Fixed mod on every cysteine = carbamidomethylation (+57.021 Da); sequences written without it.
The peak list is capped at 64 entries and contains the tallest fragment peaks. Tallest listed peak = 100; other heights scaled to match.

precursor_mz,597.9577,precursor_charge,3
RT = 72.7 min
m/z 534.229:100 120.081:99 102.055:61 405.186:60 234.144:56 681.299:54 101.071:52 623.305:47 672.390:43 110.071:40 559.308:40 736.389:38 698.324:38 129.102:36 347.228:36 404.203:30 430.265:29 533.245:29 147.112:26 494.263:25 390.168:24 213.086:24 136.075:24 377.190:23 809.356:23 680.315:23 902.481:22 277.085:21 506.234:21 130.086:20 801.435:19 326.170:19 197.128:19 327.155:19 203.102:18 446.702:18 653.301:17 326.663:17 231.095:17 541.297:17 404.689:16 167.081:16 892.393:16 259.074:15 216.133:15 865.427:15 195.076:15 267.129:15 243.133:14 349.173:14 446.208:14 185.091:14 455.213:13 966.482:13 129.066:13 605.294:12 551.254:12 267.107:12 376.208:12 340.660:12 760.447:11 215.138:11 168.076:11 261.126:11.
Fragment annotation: 147.112 is y1 | 234.144 is y2 | 347.228 is y3 | 494.263 is y4 | 623.305 is y5 | 736.389 is y6 | 865.427 is y7 | 966.482 is y8 | 551.254 is b5 | 698.324 is b6 | 129.102 is y1-H2O | 130.086 is y1-NH3 | 216.133 is y2-H2O | 430.265 is y4-CH4SO | 559.308 is y5-CH4SO | 605.294 is y5-H2O | 672.390 is y6-CH4SO | 801.435 is y7-CH4SO | 902.481 is y8-CH4SO | 168.076 is b2-H2O | 404.203 is b4-H2O | 405.186 is b4-NH3 | 533.245 is b5-H2O | 534.229 is b5-NH3 | 267.129 is b5-H2O 2+ | 680.315 is b6-H2O | 681.299 is b6-NH3 | 340.660 is b6-H2O 2+ | 809.356 is b7-NH3 | 404.689 is b7-H2O 2+ | 455.213 is b8-H2O 2+ | 101.071 is a1 | 203.102 is int. TE-CO | 213.086 is int. TE-H2O | 215.138 is int. EI-CO | 231.095 is int. TE | 243.133 is int. EI | 259.074 is int. EM(ox)-H2O | 261.126 is int. M(ox)L | 267.107 is int. HE | 277.085 is int. EM(ox) | 390.168 is int. IEM(ox) | 102.055 is imm(E) | 110.071 is imm(H) | 120.081 is imm(F)
Top hit: QGVHEFQTEIEM(ox)LSK, probability 0.99
Mods: oxidation on M12; Error: +0.2 ppm

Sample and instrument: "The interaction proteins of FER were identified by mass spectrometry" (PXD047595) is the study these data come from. Taxonomy: Arabidopsis thaliana. Sample details: genotype: FER-GFP transgenic; treatment: FER-GFP pull-down. Enzyme used for proteolysis: trypsin. Spectra were acquired by HCD fragmentation; the instrument was Q Exactive Plus.